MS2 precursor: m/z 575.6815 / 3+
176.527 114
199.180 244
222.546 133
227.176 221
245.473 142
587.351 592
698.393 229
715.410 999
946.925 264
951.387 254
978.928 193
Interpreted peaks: 199.18 is a2; 227.18 is b2; 587.35 is y5; 698.39 is y6-NH3; 715.41 is y6
Leading candidate: LLLTNLQTIQGILER, probability 60%; anything else, probability 40%
Precursor neutral mass: 1724.023 Da

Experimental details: Material from Homo sapiens was analysed. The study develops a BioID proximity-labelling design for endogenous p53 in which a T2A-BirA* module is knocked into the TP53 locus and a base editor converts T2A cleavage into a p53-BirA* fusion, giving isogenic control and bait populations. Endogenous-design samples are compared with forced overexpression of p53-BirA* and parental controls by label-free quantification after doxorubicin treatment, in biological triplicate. Sample conditions: strain: HCT116; material: cells; treatment: doxorubicin and biotin; dose: doxorubicin 1 µM; biotin 50 µM; time: 24 h; medium: McCoy's 5A with dialyzed FBS; extract: streptavidin enrichment of biotinylated proteins. The peptides result from digestion with trypsin. Data were collected on Q Exactive. Fragments with a clear isotope pattern were recalculated as singly charged ions.